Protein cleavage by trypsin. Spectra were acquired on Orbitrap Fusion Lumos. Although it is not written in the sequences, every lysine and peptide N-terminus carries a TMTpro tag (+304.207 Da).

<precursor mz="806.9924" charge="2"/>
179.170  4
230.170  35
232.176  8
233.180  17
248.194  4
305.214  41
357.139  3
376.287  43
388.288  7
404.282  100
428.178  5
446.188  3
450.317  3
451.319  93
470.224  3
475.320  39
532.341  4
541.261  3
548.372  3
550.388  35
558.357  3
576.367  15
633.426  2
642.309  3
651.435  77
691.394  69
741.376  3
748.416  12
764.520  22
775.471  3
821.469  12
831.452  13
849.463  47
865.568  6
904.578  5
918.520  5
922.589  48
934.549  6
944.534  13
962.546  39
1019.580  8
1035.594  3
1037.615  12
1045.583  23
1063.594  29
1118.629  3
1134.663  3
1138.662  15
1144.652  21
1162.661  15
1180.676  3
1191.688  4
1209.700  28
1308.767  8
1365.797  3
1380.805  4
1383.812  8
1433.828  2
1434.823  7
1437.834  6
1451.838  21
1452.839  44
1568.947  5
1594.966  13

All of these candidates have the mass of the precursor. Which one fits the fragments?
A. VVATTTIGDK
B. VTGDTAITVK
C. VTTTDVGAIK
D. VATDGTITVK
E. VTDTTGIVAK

The answer is D. Matches (b and y ions) = 4 for A, 10 for B, 4 for C, 18 for D and 4 for E.

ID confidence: 99%
Assigned peaks: 451.319 is y1, 550.388 is y2, 651.435 is y3, 764.520 is y4, 865.568 is y5, 922.589 is y6, 1037.615 is y7, 1138.662 is y8, 1209.700 is y9, 404.282 is b1, 475.320 is b2, 576.367 is b3, 691.394 is b4, 748.416 is b5, 849.463 is b6, 962.546 is b7, 1063.594 is b8, 1162.661 is b9, 633.426 is y3-H2O, 904.578 is y6-H2O, 1191.688 is y9-H2O, 558.357 is b3-H2O, 831.452 is b6-H2O, 944.534 is b7-H2O, 1045.583 is b8-H2O, 1144.652 is b9-H2O, 376.287 is a1, 548.372 is a3, 821.469 is a6, 934.549 is a7, 1035.594 is a8, 1134.663 is a9, 305.214 is intact tag